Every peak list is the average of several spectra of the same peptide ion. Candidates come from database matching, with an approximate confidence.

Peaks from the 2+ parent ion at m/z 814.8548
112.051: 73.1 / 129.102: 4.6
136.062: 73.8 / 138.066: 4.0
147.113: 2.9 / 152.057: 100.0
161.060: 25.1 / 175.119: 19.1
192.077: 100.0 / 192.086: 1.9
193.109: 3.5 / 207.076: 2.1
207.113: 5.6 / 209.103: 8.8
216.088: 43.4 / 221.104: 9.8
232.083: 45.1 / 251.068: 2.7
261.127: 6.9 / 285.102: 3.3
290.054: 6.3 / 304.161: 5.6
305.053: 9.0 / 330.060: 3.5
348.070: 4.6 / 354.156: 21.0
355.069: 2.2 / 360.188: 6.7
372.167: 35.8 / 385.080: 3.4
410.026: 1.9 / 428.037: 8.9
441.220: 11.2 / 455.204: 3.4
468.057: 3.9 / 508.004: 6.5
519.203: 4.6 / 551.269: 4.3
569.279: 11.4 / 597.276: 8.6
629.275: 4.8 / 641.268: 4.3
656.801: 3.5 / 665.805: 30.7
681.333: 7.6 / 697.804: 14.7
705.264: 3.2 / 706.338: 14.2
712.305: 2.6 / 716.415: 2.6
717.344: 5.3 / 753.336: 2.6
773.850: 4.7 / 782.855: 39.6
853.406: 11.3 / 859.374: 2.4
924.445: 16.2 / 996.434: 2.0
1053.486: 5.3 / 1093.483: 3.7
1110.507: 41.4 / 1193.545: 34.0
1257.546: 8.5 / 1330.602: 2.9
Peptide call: SFHM(ox)GEAFHQHER
Probability correct: 99%
Next best: none in contention
Molecular formula: C70H97N23O21S
Calculated monoisotopic mass: 1627.6950 Da
Matched intensity: 39%
Cleavages seen: 11 of 12
Organism: Escherichia coli
Assigned peaks:
y1 175.119
y2 304.161
y3 441.220
y4 569.279
y5 706.338
y6 853.406
y7 924.445
y8 1053.486
y9 1110.507
y10 1257.546
y10++ 629.275
y11++ 697.804
b3 372.167
b4 519.203
b6 705.264
y4-H2O 551.269
y9-NH3 1093.483
y10-CH4SO 1193.545
y10-CH4SO++ 597.276
y11-CH4SO 1330.602
y11-CH4SO++ 665.805
b3-H2O 354.156
b4-CH4SO 455.204
b6-CH4SO 641.268
b7-CH4SO 712.305
b8-CH4SO 859.374
b9-CH4SO 996.434
a2 207.113
prec-CH4SO++ 782.855

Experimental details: The sample was sourced from Escherichia coli. Fragmentation by HCD.